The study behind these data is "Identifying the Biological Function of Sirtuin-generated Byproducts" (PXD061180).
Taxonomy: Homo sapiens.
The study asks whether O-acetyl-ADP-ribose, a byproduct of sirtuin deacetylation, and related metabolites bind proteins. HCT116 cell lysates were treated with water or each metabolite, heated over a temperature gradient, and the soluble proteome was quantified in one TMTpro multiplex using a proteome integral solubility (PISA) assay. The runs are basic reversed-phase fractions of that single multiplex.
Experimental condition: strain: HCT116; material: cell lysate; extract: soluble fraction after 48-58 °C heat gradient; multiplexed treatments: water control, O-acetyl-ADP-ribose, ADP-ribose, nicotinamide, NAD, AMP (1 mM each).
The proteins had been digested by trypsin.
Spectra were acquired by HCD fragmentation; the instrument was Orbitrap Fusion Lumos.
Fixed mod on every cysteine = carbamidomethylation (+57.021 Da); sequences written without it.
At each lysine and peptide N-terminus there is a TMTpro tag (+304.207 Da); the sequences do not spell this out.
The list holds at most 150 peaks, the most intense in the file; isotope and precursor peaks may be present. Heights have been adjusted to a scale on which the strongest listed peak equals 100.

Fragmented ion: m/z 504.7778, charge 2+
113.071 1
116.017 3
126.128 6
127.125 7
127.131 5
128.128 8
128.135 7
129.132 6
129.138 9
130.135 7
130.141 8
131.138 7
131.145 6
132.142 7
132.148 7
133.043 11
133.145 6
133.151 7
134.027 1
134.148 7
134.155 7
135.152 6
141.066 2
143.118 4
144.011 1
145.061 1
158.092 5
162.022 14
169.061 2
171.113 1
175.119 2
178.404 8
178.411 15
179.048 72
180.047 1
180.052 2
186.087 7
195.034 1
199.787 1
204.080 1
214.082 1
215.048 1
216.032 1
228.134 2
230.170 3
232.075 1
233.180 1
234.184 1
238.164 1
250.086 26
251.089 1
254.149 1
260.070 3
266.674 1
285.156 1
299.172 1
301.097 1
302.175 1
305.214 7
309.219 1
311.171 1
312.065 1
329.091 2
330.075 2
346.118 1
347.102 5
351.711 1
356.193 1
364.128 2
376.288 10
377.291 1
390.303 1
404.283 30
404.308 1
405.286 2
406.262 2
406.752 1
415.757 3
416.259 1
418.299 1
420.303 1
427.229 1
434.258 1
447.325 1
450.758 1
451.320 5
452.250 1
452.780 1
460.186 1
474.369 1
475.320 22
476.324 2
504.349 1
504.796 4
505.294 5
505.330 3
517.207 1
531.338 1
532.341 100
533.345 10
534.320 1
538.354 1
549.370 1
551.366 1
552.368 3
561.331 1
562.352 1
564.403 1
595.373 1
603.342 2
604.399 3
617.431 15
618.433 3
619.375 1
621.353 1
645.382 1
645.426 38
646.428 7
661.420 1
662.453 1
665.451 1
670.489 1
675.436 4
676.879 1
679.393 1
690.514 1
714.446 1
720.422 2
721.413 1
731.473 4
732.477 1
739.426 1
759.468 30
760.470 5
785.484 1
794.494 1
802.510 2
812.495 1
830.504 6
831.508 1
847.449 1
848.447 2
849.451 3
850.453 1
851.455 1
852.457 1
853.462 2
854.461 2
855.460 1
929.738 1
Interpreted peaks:
y1 +C	179.048
y2 +A	250.086
y3 +N	364.128
b1 +V	404.283
b2 +A	475.320
b3 +G	532.341
b4 +I	645.426
b5 +N	759.468
b6 +A	830.504
y2-H2O	232.075
y3-H2O	346.118
y3-NH3	347.102
y4-NH3	460.186
y5-NH3	517.207
b6-H2O	812.495
a1	376.288
a2	447.325
a4	617.431
a5	731.473
a6	802.510
int GI-CO	143.118
int NA-CO	158.092
int GI	171.113
int NA	186.087
int IN	228.134
int GIN	285.156
int INA	299.172
int AGIN	356.193
Imm-C(cam)	133.043
intact tag	305.214
tag reporter	126.128
tag reporter	127.125
tag reporter	127.131
tag reporter	128.128
tag reporter	128.135
tag reporter	129.132
tag reporter	129.138
tag reporter	130.135
tag reporter	130.141
tag reporter	131.138
tag reporter	131.145
tag reporter	132.142
tag reporter	132.148
tag reporter	133.145
tag reporter	133.151
tag reporter	134.148
tag reporter	134.155
tag reporter	135.152
y1 isotope	180.052
y2 isotope	251.089
a1 isotope	377.291
b1 isotope	405.286
b2 isotope	476.324
b3 isotope	533.345
a4 isotope	618.433
b4 isotope	646.428
a5 isotope	732.477
b5 isotope	760.470
b6 isotope	831.508
Best match: VAGINAC
Posterior probability: 0.99
Could also be: none
Mods: only the fixed ones; Calculated mass: 1007.5395 Da; Precursor error: +1.6 ppm; Backbone bonds with an ion: 6 of 6; From protein: Host cell factor 1 (HCFC1, P51610); Position in protein: 1866-1872; Organism: Homo sapiens; Specificity: one end was not made by the enzyme